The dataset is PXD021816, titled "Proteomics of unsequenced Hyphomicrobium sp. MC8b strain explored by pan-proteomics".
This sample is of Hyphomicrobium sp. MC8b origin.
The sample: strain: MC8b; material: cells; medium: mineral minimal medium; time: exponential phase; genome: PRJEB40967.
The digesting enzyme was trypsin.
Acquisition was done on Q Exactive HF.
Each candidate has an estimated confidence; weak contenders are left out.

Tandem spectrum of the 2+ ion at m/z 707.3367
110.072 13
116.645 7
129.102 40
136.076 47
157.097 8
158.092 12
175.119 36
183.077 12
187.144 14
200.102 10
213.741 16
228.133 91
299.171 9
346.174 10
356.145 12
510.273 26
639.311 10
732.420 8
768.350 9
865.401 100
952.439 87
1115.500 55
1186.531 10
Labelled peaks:
  175.12 y1
  510.27 y4
  639.31 y5
  768.35 y6
  865.40 y7
  952.44 y8
  1115.50 y9
  1186.53 y10
  228.13 b3
  299.17 b4
  158.09 y1-NH3
  356.15 internal PEQ[+0.9840]
  136.08 immonium Y
Match: GGLAYSPEQ[+0.9840]ATYR
Est. probability: 98%
PTMs: deamidation on Q9 | Intensity explained: 78% | Cleavages seen: 8 of 12 | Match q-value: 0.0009